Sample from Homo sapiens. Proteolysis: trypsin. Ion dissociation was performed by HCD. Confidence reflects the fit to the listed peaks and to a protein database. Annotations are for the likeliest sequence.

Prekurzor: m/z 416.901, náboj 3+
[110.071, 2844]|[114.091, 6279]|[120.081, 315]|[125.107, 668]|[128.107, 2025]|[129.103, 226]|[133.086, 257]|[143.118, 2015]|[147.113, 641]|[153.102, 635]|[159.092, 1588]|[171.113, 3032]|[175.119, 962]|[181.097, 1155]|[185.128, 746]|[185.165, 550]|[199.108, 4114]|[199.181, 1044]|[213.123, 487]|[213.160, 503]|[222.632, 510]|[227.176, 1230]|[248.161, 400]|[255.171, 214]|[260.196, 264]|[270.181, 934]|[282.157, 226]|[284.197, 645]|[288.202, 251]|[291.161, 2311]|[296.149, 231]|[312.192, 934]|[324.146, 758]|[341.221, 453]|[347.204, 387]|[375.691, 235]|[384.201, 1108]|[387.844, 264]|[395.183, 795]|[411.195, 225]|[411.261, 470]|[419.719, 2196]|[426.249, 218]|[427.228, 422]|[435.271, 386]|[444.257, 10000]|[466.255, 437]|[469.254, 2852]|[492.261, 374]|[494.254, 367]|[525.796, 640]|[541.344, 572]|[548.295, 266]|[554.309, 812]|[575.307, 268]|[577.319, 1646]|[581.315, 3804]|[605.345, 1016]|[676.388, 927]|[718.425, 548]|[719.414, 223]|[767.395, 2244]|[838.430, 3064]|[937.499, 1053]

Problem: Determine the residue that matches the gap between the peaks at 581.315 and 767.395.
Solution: Peak-to-peak difference 186.080; matches tryptophan (W), residue mass 186.079.

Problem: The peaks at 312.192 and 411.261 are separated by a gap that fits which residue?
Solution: The gap comes to 99.069. The residue that fits is valine (V), residue mass 99.068.

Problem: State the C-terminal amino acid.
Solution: Arginine [R].

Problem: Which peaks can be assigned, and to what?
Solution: 175.119 y1 +R | 347.204 y3 +TA | 444.257 y4 +P | 222.632 y4++ | 581.315 y5 +H | 291.161 y5++ | 767.395 y6 +W | 384.201 y6++ | 838.430 y7 +A | 419.719 y7++ | 937.499 y8 +V | 469.254 y8++ | 525.796 y9++ +I | 554.309 y10++ +G | 199.108 b2 +[Acetyl]-VG | 312.192 b3 +I | 411.261 b4 +V | 426.249 y4-H2O | 427.228 y4-NH3 | 282.157 y5-H2O++ | 375.691 y6-NH3++ | 181.097 b2-H2O | 114.091 a1 | 171.113 a2 | 284.197 a3 | 185.165 int(IV-CO) | 213.160 int(IV) | 270.181 int(GIV) | 296.149 int(WH-CO) | 324.146 int(WH) | 341.221 int(GIVA) | 395.183 int(AWH) | 494.254 int(VAWH) | 110.071 immonium H | 159.092 immonium W

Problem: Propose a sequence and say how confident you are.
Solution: [Acetyl]-VGIVAWHPTAR
Estimated confidence: very strong, 99%

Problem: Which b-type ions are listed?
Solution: b2, b3 and b4.

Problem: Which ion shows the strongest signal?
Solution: m/z 444.257 is due to y4, that is, the last 4 residues (PTAR), charge 1+.